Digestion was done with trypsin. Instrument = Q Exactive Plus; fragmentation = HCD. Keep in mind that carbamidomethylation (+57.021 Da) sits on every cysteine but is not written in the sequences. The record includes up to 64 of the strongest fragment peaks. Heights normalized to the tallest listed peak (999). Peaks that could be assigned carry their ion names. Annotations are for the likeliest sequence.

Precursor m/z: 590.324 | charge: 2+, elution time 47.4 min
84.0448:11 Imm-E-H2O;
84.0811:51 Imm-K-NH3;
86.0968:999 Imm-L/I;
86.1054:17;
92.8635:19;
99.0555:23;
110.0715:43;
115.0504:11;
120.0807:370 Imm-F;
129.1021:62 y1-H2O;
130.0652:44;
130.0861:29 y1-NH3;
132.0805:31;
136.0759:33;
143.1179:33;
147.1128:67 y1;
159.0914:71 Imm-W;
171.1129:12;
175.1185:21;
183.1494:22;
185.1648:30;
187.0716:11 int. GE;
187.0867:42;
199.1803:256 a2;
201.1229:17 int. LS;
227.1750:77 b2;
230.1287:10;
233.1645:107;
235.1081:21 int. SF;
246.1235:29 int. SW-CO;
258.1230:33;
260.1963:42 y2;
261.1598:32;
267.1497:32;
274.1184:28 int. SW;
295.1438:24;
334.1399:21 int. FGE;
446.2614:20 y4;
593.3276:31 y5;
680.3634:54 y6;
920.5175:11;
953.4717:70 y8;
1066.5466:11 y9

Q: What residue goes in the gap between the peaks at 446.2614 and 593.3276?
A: Gap of 147.0662 observed, consistent with residue mass 147.0684 for phenylalanine (F).

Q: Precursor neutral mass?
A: Computed: 1178.633 Da. Method: (m/z − 1.00728) × 2.

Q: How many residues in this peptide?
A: The peptide has 10 residues.

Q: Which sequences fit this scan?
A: ILSWSFGEIK
Certainty: 99%

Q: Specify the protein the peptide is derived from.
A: DNA-directed RNA polymerase subunit beta' (rpoC, A0A9W6LR85, Methylocystis echinoides), residues 32 to 41.

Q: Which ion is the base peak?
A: The signal at m/z 86.0968 is annotated Imm-L/I: the immonium ion of leucine or isoleucine.